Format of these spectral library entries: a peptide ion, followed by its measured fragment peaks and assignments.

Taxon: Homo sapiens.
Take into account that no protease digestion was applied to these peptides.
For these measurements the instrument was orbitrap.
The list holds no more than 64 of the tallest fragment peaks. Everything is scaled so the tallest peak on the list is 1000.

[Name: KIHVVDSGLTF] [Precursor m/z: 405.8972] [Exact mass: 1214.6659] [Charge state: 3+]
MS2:
84.082 126 (imm K-NH3)
86.097 705 (imm L/I)
110.072 183 (imm H)
120.081 1000 (imm F)
129.103 81
130.066 19
131.049 15
132.082 55
136.076 37
143.118 23
149.060 13
159.092 47
166.087 869 (y1)
170.060 194
188.071 13
209.140 27 (int. HV-CO)
215.103 14 (int. VD)
215.140 17 (int. LT)
237.136 72 (int. HV)
242.077 17
249.123 57 (y2-H2O)
267.134 144 (y2)
277.084 25
283.139 15
314.099 13
336.202 20 (int. HVV)
342.131 98
349.146 22
350.217 17 (int. IHV)
361.232 14 (b3-H2O)
362.215 52 (b3-NH3)
378.212 28
379.245 57 (b3)
380.741 18
388.116 13
388.234 41
394.136 19
449.647 58
451.232 42 (int. HVVD)
458.654 18
461.285 76 (b4-NH3)
474.222 14
475.280 13 (b9 2+)
478.313 58 (b4)
505.283 14
506.189 16
542.696 13
543.183 13
546.370 13
577.275 12
577.381 49 (b5)
595.282 40
621.289 14 (y6-H2O)
692.403 22 (b6)
708.366 16
713.466 16
737.392 20
808.466 56 (a8)
818.448 202 (b8-H2O)
836.464 587 (b8)
919.504 18
921.551 27 (a9)
949.551 131 (b9)
1097.964 16
Posterior probability: 0.99

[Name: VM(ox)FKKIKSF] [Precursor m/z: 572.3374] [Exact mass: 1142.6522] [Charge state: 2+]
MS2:
84.082 136 (imm K-NH3)
86.098 35 (imm L/I)
101.108 15 (imm K)
110.072 28
120.081 41 (imm F)
129.103 220
136.076 11
155.118 25
166.087 150 (y1)
183.114 42 (b2-CH4SO)
197.165 14
217.743 11
230.086 21
231.099 18
235.109 12 (y2-H2O)
240.135 43
242.188 19
247.112 72 (b2)
253.119 82 (y2)
258.146 16
276.171 31
288.203 22
370.284 19 (int. KKI)
371.229 15
381.215 37 (y3)
394.178 13 (b3)
396.744 16
401.288 158
404.266 12 (int. FKK)
439.786 20
466.802 23
482.292 23
516.309 14
517.355 35 (int. FKKI)
523.300 12
540.837 22
563.332 21 (prec-H2O 2+)
622.390 44 (y5)
644.409 34
645.440 24
699.459 36 (b6-CH4SO)
725.383 40
732.480 15 (y6-H2O)
743.396 48
750.491 33 (y6)
763.455 39 (b6)
773.456 94
827.554 51 (b7-CH4SO)
886.537 133
891.561 106
897.556 176 (y7)
914.586 47 (b8-CH4SO)
924.518 19
942.562 54
978.587 39 (b8)
980.593 111 (y8-CH4SO)
996.595 59
1015.589 140
1030.592 96
1044.594 121 (y8)
1061.652 32
1079.665 359
1126.657 88
1143.670 1000 (prec)
Posterior probability: 0.99

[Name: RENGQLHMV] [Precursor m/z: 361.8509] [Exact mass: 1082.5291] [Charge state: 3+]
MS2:
84.045 741 (imm E-H2O)
84.081 216
86.097 443 (imm L/I)
87.056 203 (imm N)
88.040 41
99.056 47
101.072 82 (imm Q)
104.054 327 (imm M)
104.071 70
110.072 1000 (imm H)
112.087 106 (imm R-NH3)
118.087 169 (y1)
120.081 172
122.082 86
129.103 275
136.076 159
143.118 48
157.109 43
165.055 65
173.129 129
182.082 78
197.596 86
201.124 51
203.103 64
216.160 193
218.881 41
223.156 49 (int. LH-CO)
234.125 102
249.128 76 (y2)
251.151 506 (int. LH)
269.104 112
286.152 355 (b2)
303.176 115
331.116 125
344.173 77
344.229 58
372.200 67 (a3)
382.189 211 (int. LHM)
386.186 267 (y3)
395.707 58
400.195 270 (b3)
422.708 131
439.207 80 (b4-H2O)
440.189 167 (b4-NH3)
456.233 46
457.216 440 (b4)
474.242 454
493.223 66
499.269 187 (y4)
524.285 87
568.249 95 (b5-NH3)
585.274 56 (b5)
610.304 140 (y5-NH3)
636.314 71
646.296 54
652.365 66
653.346 38
664.308 456
680.346 44 (b6-H2O)
681.334 146 (b6-NH3)
698.357 80 (b6)
801.379 441
818.397 119 (b7-NH3)
864.462 131
Posterior probability: 0.99

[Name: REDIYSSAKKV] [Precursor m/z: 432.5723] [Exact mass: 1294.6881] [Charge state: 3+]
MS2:
91.055 18
102.056 48 (imm E)
110.072 28
118.087 42 (y1)
119.050 22
120.081 27
129.103 529
132.102 18
136.076 1000 (imm Y)
147.113 19
157.109 13
175.088 23
181.098 28
182.082 18
200.140 101 (int. AK)
217.109 33
223.108 12
240.135 14
243.638 57
245.098 20
246.182 113 (y2)
257.199 45 (int. KK)
266.677 38 (y5 2+)
329.193 14
351.224 46
374.207 23 (int. SSAK)
374.277 46 (y3)
375.238 19
384.236 15
399.552 25
400.218 33
401.178 760 (b3)
415.265 17 (int. SAKK)
421.212 16
426.571 17 (prec-H2O 3+)
426.896 29 (prec-NH3 3+)
445.317 41 (y4)
455.273 14
486.269 32 (a4)
502.301 58
505.250 35
514.263 958 (b4)
520.309 22
532.345 123 (y5)
550.252 14
553.319 13
589.815 14 (b10 2+)
601.366 17 (y6-H2O)
618.321 41
619.381 343 (y6)
649.331 56 (a5)
677.327 218 (b5)
723.048 18
746.348 27 (b6-H2O)
764.355 28 (b6)
782.441 85 (y7)
851.402 13
864.506 426
894.431 17 (a8)
922.429 48 (b8)
1005.583 112
1050.523 28 (b9)
1196.629 250
1295.698 182 (prec)
Posterior probability: 0.99